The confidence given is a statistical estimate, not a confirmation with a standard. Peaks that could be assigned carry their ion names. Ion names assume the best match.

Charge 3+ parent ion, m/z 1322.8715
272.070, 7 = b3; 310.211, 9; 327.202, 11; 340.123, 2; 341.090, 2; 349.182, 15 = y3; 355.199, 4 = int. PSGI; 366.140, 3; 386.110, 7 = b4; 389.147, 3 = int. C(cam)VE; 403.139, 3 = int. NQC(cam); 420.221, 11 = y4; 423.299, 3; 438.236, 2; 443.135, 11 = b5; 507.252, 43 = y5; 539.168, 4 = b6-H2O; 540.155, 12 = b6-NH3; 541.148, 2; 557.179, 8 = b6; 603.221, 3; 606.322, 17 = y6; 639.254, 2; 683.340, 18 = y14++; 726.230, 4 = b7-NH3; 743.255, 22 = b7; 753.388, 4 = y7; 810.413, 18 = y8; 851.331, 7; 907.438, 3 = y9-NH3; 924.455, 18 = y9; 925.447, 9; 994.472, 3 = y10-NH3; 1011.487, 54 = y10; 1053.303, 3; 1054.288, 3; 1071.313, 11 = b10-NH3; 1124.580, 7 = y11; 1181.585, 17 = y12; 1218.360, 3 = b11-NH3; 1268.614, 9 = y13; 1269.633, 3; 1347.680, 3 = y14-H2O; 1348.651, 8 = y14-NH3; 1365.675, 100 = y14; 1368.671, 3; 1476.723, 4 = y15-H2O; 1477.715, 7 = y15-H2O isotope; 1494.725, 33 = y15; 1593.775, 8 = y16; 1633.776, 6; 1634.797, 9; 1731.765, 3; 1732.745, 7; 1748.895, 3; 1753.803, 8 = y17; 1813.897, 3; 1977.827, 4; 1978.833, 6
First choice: C(pyrocam)GANGNWDDDFQTFC(cam)AENQC(cam)VEPSGISNGFVSASSR
Match probability: 0.70

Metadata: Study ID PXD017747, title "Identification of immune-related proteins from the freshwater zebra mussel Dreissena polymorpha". Sampled organism(s): Dreissena polymorpha. Enzyme: trypsin. MS/MS acquired on Q Exactive HF.